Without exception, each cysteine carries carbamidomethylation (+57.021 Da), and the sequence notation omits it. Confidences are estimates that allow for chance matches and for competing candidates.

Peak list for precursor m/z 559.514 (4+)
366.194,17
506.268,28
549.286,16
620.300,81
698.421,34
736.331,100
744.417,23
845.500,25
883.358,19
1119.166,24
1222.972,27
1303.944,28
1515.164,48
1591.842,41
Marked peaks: y3 (506.268); y5 (736.331); y6 (883.358); b10++ (620.300); b6-H2O++ (366.194)
Leading candidate: FTKDEKDLFDIM(ox)DDW(diox)LR
Chance of being right: 40%
Competing matches: anything else (confidence 60%)
Measured neutral mass: 2234.027 Da

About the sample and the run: Sampled organism(s): Arabidopsis thaliana. Recorded for this sample: strain: Col-0; time: 2.5 weeks growth; medium: soil, 16 hour photoperiod. Peptides were produced with trypsin as the protease. Measurements were performed with Q Exactive as the instrument.